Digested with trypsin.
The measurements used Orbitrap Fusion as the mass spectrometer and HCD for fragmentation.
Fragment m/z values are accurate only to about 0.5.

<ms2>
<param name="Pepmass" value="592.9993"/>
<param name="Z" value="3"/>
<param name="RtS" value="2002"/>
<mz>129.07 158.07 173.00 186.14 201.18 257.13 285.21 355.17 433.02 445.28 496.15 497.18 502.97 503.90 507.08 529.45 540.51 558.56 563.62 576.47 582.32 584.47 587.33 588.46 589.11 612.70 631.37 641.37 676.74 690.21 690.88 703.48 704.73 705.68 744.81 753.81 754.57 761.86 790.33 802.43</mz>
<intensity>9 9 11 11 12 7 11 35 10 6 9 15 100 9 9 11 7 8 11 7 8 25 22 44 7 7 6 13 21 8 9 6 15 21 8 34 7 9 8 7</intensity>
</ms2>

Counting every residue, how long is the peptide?
The peptide is 17 residues long.

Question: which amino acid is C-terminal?
R, that is, arginine.

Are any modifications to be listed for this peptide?
No modification to report.

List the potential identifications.
EAAPGAGPLSLTQRPRR [99%]

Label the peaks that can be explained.
584.47 → y4
612.70 → y10(2+)
641.37 → y11(2+)
676.74 → y12(2+)
753.81 → y14(2+)
502.97 → y14(3+)
201.18 → b2
497.18 → b6
158.07 → y1-NH3
588.46 → b13-H2O(2+)
587.33 → p-H2O(3+)